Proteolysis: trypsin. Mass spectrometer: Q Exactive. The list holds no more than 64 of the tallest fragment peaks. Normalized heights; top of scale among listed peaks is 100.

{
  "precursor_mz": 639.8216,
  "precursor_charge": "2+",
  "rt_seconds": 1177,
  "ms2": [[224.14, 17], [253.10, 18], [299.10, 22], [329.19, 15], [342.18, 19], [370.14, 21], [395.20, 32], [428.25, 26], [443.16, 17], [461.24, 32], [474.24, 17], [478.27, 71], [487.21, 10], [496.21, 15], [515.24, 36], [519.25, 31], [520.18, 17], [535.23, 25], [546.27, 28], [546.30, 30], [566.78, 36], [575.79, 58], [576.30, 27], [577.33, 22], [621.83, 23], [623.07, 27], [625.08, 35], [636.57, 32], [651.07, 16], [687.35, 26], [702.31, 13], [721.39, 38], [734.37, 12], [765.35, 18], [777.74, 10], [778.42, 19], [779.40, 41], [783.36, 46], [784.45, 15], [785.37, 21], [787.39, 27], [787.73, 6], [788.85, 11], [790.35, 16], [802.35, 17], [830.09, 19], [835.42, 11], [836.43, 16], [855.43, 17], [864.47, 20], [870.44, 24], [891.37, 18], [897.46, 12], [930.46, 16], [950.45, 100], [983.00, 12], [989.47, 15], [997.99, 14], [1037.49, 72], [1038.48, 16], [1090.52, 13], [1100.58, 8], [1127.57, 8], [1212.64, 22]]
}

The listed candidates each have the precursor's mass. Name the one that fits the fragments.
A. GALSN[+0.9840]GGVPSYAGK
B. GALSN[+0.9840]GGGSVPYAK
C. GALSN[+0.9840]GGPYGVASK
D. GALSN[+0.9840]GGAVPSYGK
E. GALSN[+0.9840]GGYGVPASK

Answer: B

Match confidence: high
Assigned peaks: b3-18 at 224.14, y4-17 at 461.24, y4 at 478.27, y11^2 at 519.25, y12-18^2 at 566.78, y12^2 at 575.79, y5 at 577.33, b9 at 702.31, y7 at 721.39, y8 at 778.42, b10-18 at 783.36, y9 at 835.42, y10 at 950.45, y11 at 1037.49